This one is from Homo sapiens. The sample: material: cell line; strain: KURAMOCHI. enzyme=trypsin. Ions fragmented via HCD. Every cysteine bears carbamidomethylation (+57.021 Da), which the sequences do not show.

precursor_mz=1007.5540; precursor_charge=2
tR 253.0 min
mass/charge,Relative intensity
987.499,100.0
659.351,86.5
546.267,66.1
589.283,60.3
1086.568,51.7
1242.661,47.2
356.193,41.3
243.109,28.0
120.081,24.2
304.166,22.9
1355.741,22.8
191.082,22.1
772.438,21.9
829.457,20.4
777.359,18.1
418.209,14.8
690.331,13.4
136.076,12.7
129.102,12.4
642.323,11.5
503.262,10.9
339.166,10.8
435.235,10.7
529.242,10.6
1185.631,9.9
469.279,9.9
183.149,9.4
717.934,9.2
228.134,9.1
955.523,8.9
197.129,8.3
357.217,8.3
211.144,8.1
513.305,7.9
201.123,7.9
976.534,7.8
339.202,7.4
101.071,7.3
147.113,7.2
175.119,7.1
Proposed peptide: (carb)-FINQLLGVVPLSTPTEDK
Est. probability: 0.99
Not ruled out: -
PTMs: carbamylation on the N-terminus; Chemical formula: C91H148N22O29; Precursor error: +7.5 ppm; Explained intensity: 88%; Bonds covered: 13 of 17
Assignments: 987.50 -> y9; 659.35 -> b5; 546.27 -> b4; 589.28 -> y5; 1086.57 -> y10; 1242.66 -> y12; 356.19 -> int. INQ; 243.11 -> int. NQ; 120.08 -> F immonium; 304.17 -> b2; 1355.74 -> y13; 191.08 -> b1; 772.44 -> b6; 829.46 -> b7; 777.36 -> y7; 418.21 -> b3; 690.33 -> y6; 129.10 -> y1-H2O; 642.32 -> b5-NH3; 529.24 -> b4-NH3; 1185.63 -> y11; 469.28 -> int. INQL; 183.15 -> int. PL-CO; 228.13 -> int. IN; 197.13 -> int. VP; 211.14 -> int. PL; 201.12 -> int. LS; 101.07 -> Q immonium; 147.11 -> y1